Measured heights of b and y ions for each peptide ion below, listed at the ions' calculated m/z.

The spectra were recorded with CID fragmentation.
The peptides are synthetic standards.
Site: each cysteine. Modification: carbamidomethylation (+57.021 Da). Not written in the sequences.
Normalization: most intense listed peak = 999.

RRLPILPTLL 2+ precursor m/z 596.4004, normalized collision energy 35
245.186 / 185 y2
313.210 / 114 b2
318.719 / 100 b5(2+)
346.234 / 29 y3
375.261 / 400 b6(2+)
423.787 / 157 b7(2+)
426.294 / 128 b3
443.286 / 699 y4
474.311 / 999 b8(2+)
523.346 / 14 b4
530.853 / 814 b9(2+)
556.370 / 185 y5
636.430 / 171 b5
749.514 / 471 b6
766.507 / 128 y7
879.591 / 71 y8
947.615 / 57 b8
1035.693 / 71 y9
1060.699 / 14 b9

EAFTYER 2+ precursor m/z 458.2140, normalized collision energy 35
175.119 / 70 y1
201.087 / 40 b2
304.162 / 390 y2
348.155 / 20 b3
358.174 / 240 y5(2+)
449.203 / 999 b4
467.225 / 669 y3
568.273 / 360 y4
715.341 / 120 y5

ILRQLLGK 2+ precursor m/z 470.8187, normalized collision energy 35
147.113 / 50 y1
204.134 / 330 y2
227.175 / 20 b2
256.171 / 20 b4(2+)
312.713 / 20 b5(2+)
317.218 / 140 y3
357.735 / 40 y6(2+)
369.255 / 30 b6(2+)
383.277 / 70 b3
397.766 / 30 b7(2+)
414.277 / 200 y7(2+)
430.302 / 50 y4
511.335 / 60 b4
558.361 / 50 y5
624.419 / 280 b5
714.462 / 150 y6
737.503 / 999 b6
794.525 / 390 b7
827.546 / 30 y7

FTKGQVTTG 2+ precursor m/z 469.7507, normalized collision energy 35
177.087 / 559 y2
249.123 / 240 b2
278.135 / 320 y3
331.187 / 30 b6(2+)
345.693 / 20 y7(2+)
377.218 / 270 b3
381.711 / 180 b7(2+)
432.235 / 579 b8(2+)
434.240 / 70 b4
505.262 / 20 y5
562.298 / 360 b5
661.367 / 789 b6
690.378 / 430 y7
762.414 / 999 b7
791.426 / 70 y8

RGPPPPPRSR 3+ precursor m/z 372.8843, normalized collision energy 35
204.621 / 20 b4(2+)
214.130 / 10 b2
311.183 / 30 b3
355.209 / 999 y6(2+)
403.735 / 10 y7(2+)
452.262 / 10 y8(2+)
480.772 / 30 y9(2+)
515.305 / 10 y4

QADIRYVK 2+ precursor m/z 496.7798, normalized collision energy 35
147.113 / 160 y1
200.103 / 160 b2
246.181 / 60 y2
315.130 / 210 b3
339.719 / 999 y5(2+)
374.193 / 50 b6(2+)
397.232 / 210 y6(2+)
409.245 / 170 y3
423.727 / 849 b7(2+)
428.214 / 30 b4
432.751 / 150 y7(2+)
565.346 / 190 y4
584.315 / 40 b5
678.430 / 829 y5
747.378 / 80 b6
793.457 / 679 y6
846.447 / 859 b7
864.494 / 270 y7

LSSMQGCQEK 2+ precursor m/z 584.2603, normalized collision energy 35
201.123 / 90 b2
276.155 / 70 y2
288.155 / 70 b3
375.166 / 90 y6(2+)
404.214 / 70 y3
419.196 / 60 b4
440.686 / 40 y7(2+)
484.202 / 509 y8(2+)
527.718 / 270 y9(2+)
547.254 / 290 b5
564.245 / 210 y4
604.276 / 50 b6
621.266 / 999 y5
749.325 / 569 y6
764.307 / 70 b7
880.365 / 210 y7
892.365 / 50 b8
967.397 / 579 y8
1021.408 / 120 b9
1054.429 / 100 y9

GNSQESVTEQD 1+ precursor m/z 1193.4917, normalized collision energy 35
492.194 / 60 y4
516.205 / 60 b5
591.262 / 80 y5
603.237 / 50 b6
678.294 / 240 y6
702.305 / 460 b7
803.353 / 220 b8
807.337 / 110 y7
932.396 / 579 b9
935.395 / 100 y8
1022.427 / 250 y9
1060.454 / 999 b10
1136.470 / 140 y10

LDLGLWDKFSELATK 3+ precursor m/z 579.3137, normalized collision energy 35
229.118 / 90 b2
319.198 / 10 y3
324.682 / 10 y6(2+)
342.202 / 20 b3
399.224 / 20 b4
432.282 / 30 y4
462.263 / 30 y8(2+)
512.308 / 40 b5
519.777 / 30 y9(2+)
544.792 / 30 b9(2+)
561.324 / 80 y5
612.817 / 110 y10(2+)
648.356 / 90 y6
669.359 / 80 y11(2+)
698.387 / 450 b6
709.372 / 10 b12(2+)
754.411 / 999 y13(2+)
795.425 / 40 y7
811.925 / 300 y14(2+)
813.414 / 100 b7
941.509 / 10 b8

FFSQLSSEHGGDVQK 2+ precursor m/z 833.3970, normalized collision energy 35
275.171 / 32 y2
295.144 / 32 b2
370.688 / 11 y7(2+)
374.240 / 170 y3
382.176 / 32 b3
478.725 / 11 y9(2+)
489.267 / 53 y4
510.235 / 53 b4
522.241 / 32 y10(2+)
532.246 / 11 b9(2+)
546.288 / 96 y5
560.757 / 32 b10(2+)
578.783 / 96 y11(2+)
589.267 / 21 b11(2+)
603.310 / 319 y6
623.319 / 202 b5
642.813 / 53 y12(2+)
646.781 / 11 b12(2+)
686.329 / 425 y13(2+)
696.315 / 74 b13(2+)
710.351 / 64 b6
740.369 / 383 y7
760.344 / 191 b14(2+)
797.383 / 149 b7
869.411 / 106 y8
926.425 / 64 b8
956.443 / 383 y9
1043.475 / 999 y10
1063.484 / 361 b9
1120.506 / 117 b10
1156.559 / 468 y11
1177.527 / 42 b11
1284.618 / 64 y12
1292.554 / 446 b12
1371.650 / 191 y13
1391.623 / 138 b13
1518.718 / 11 y14
1519.681 / 213 b14

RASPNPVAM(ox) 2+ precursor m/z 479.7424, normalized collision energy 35
166.053 / 340 y1
228.146 / 20 b2
237.090 / 639 y2
312.167 / 20 b6(2+)
315.178 / 50 b3
336.159 / 20 y3
361.701 / 110 b7(2+)
397.219 / 200 b8(2+)
433.212 / 350 y4
526.273 / 400 b5
623.326 / 20 b6
644.307 / 50 y6
722.394 / 999 b7
731.339 / 20 y7
793.432 / 739 b8

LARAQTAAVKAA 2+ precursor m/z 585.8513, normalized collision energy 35
289.187 / 100 y3
356.709 / 40 b7(2+)
388.255 / 30 y4
392.227 / 80 b8(2+)
441.761 / 30 b9(2+)
459.293 / 20 y5
505.809 / 20 b10(2+)
540.325 / 30 b5
541.327 / 999 b11(2+)
641.373 / 30 b6
712.410 / 90 b7
783.447 / 320 b8
882.516 / 769 b9
1010.611 / 60 b10